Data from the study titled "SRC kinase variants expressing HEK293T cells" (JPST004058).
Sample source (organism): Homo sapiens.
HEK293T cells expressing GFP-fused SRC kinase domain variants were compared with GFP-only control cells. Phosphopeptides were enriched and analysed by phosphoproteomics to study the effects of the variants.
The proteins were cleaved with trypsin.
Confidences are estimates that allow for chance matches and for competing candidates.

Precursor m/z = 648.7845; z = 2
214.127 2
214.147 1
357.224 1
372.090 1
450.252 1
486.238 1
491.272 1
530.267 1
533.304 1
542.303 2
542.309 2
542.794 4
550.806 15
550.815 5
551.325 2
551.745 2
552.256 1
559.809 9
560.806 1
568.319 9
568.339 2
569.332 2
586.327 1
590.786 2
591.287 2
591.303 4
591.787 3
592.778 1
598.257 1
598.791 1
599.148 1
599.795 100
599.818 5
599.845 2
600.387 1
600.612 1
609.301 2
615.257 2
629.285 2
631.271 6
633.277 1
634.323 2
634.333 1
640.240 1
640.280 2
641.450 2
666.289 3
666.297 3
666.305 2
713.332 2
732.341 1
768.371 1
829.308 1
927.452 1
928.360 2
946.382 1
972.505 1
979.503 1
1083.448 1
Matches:
- RGHVT(ph)PNLS(ph)R, probability 0.99
Modified residues: phosphorylation on T5 and phosphorylation on S9
Species: Homo sapiens
Stretches of unproven order: R1-G2, P6-R10
Fragment ions: p-H3PO4 2+ 599.795, y5-H3PO4 568.319, b5 631.271, y5 666.297, y7-H2O 928.360, p-NH3 2+ 640.280, b2 214.127, b5-H3PO4 533.304, y8 1083.448, y6-H2O 829.308, b4 450.252, y3-H3PO4 357.224, y7 946.382